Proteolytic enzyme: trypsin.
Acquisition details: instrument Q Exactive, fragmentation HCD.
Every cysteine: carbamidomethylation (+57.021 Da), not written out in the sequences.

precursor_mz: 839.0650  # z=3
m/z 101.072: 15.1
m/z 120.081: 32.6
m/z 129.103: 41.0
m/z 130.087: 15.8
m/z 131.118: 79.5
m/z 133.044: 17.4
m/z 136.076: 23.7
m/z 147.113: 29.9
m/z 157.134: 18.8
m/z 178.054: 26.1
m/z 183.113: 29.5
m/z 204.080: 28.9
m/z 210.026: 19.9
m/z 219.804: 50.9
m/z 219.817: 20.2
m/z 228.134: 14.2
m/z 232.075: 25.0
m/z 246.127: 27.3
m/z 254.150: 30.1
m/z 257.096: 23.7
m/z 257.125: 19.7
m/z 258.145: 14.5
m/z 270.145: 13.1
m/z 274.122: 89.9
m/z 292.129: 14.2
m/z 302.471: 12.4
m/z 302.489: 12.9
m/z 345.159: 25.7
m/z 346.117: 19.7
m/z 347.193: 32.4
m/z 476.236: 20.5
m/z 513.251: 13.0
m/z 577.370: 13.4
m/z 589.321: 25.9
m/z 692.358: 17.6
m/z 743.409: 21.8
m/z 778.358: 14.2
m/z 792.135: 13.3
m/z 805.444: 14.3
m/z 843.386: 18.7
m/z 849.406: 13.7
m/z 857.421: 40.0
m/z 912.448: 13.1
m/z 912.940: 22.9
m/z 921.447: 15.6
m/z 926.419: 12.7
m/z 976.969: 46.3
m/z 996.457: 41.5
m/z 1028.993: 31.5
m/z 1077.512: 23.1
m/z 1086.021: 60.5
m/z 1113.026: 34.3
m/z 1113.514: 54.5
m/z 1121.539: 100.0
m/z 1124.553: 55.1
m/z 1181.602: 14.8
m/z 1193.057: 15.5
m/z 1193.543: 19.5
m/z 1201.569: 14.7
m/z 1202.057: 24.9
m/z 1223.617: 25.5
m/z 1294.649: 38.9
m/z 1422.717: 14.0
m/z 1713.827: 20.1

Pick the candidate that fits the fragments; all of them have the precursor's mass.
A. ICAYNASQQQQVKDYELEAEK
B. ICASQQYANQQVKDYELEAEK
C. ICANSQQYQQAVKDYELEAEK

ICANSQQYQQAVKDYELEAEK (C). For the b and y ions, the match counts are 12 for A, 12 for B and 18 for C.

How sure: 99%
Peak labels:
101.072  Imm-Q
129.103  y1-18
130.087  y1-17
133.044  Imm-C(cam)
136.076  Imm-Y
147.113  y1
204.080  internal-CA-28
232.075  internal-CA
246.127  a2
257.125  internal-QQ
258.145  y2-18
274.122  b2
292.129  internal-QY
345.159  b3
346.117  internal-CAN
347.193  y3
476.236  y4
589.321  y5
857.421  y14(2+)
912.448  y15-18(2+)
912.940  y15-17(2+)
921.447  y15(2+)
976.969  y16-17(2+)
996.457  y8
1028.993  y17(2+)
1077.512  y18-17(2+)
1086.021  y18(2+)
1113.026  y19-17(2+)
1121.539  y19(2+)
1124.553  y9
1201.569  y20(2+)
1223.617  y10
1294.649  y11
1422.717  y12
1713.827  y14